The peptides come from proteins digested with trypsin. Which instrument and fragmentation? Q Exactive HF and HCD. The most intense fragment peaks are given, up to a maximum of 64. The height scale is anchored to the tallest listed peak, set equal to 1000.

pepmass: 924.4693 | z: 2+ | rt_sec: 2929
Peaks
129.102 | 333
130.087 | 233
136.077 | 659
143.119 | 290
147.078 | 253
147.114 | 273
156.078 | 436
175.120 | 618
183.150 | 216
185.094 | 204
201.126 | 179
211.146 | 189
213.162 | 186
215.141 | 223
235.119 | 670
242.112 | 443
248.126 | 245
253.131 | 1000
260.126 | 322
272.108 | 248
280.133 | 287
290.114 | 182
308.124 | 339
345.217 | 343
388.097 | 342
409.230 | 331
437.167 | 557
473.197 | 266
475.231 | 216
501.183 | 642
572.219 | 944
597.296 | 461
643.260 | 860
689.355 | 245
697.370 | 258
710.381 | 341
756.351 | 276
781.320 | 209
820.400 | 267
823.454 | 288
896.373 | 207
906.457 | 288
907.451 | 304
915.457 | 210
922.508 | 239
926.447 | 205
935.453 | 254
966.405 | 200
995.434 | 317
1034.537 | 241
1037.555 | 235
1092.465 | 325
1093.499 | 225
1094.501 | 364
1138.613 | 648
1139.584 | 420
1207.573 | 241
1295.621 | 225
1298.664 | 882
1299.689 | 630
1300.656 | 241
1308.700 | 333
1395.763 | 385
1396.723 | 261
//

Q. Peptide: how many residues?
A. A total of 17 residues.

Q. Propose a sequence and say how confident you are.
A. MSAYSGITDVIIGMPHR, 99%

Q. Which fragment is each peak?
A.
175.120 → y_1
409.230 → y_3
597.296 → y_5
710.381 → y_6
823.454 → y_7
1037.555 → y_9
1138.613 → y_10
1308.700 → y_12
1395.763 → y_13
290.114 → b_3
689.355 → y_13-H2O²⁺
272.108 → b_3-H2O
915.457 → parent-H2O²⁺
308.124 → internal-YSG
136.077 → imm(Y)

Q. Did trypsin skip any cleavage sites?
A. No.